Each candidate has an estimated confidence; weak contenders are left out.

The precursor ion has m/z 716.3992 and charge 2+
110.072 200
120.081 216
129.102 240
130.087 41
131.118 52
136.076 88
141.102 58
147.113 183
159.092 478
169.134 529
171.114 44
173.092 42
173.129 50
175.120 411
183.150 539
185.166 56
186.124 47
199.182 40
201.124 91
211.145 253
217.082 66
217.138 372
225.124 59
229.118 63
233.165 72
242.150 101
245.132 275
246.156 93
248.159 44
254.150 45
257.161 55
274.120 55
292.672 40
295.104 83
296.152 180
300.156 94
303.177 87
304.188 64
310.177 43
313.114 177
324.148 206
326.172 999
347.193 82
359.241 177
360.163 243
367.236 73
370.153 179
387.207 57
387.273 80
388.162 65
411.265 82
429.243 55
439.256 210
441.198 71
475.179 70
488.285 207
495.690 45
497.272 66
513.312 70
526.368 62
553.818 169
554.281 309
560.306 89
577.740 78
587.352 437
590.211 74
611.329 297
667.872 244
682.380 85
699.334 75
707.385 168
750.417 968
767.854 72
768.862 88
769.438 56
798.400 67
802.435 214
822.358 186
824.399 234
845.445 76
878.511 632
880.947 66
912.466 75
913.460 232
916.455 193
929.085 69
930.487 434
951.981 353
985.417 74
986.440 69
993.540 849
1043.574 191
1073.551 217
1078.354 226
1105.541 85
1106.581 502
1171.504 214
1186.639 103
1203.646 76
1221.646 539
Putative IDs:
#1 PLDLDKYVEIAR - 99%
PTMs: none
Chemical formula: C65H106N16O20
Calculated mass: 1430.7769 Da
Intensity explained: 47%
Backbone bonds with an ion: 11 of 11
Fragment annotation: 136.076 = immonium Y; 175.120 = y1; 183.150 = a2; 201.124 = internal LD-CO; 211.145 = b2; 229.118 = internal LD; 246.156 = y2; 326.172 = b3; 359.241 = y3; 411.265 = a4; 439.256 = b4; 488.285 = y4; 497.272 = y8++; 553.818 = y9++; 554.281 = b5; 587.352 = y5; 611.329 = y10++; 667.872 = y11++; 682.380 = b6; 707.385 = precursor-H2O++; 750.417 = y6; 845.445 = b7; 878.511 = y7; 993.540 = y8; 1073.551 = b9; 1186.639 = b10; 1203.646 = y10-H2O; 1221.646 = y10

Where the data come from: This sample is of Homo sapiens origin. Fragmentation technique: HCD.